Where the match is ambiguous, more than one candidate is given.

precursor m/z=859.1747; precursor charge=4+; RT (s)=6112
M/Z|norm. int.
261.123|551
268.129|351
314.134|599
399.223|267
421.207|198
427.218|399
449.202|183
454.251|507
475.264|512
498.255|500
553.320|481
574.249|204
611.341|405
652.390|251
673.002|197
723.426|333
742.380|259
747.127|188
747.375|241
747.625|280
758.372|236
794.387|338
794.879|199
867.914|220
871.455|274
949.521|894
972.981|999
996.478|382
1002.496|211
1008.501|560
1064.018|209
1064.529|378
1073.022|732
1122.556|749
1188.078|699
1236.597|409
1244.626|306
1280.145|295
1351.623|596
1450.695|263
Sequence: TSPYPTDIALMVEAPIFHVN(+0.98)GDDPEAVVHAAR
Confidence in the match: secure
Chemical formula: C153H233N39O49S; Monoisotopic mass: 3432.6660 Da; Mass error: +1.1 ppm; Share of listed intensity explained: 84%; Bond coverage: 18 of 31; Protein match: 2-oxoglutarate dehydrogenase E1 component (Pden_0555, A1AZH3); Species: Paracoccus denitrificans; Neutral mass: 3432.670 Da; Order not shown by the fragments: T1-Y4, P5-I8, P15-I16, G21-D23, P24-E25, H29-R32
Ion assignments:
- y4, 454.251
- y5 +V, 553.320
- y6 +V, 652.390
- y7 +A, 723.426
- y9 +PE, 949.521
- y9 2+, 475.264
- y12 +GDD, 1236.597
- y13 +N(+0.98), 1351.623
- y14 +V, 1450.695
- y15 2+ +H, 794.387
- y16 2+ +F, 867.914
- y18 2+ +PI, 972.981
- y19 2+ +A, 1008.501
- y20 2+ +E, 1073.022
- y21 2+ +V, 1122.556
- y22 2+ +M, 1188.078
- y23 2+ +L, 1244.626
- y24 2+ +A, 1280.145
- b4, 449.202
- y20-H2O 2+, 1064.018
- b3-H2O, 268.129
- a4, 421.207
- internal PY, 261.123
- internal PTD, 314.134
- internal EAVV, 399.223
- internal PTDI, 427.218
- internal PTDIA, 498.255
- internal PYPTD, 574.249
- internal PTDIAL, 611.341
- y20-H2O 2+ M+1, 1064.529

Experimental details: The sample comes from Paracoccus denitrificans SD1. Experimental condition: material: cells. The peptides result from digestion with trypsin. The peptide ions were fragmented by HCD; the mass spectrometer was Orbitrap Exploris 480.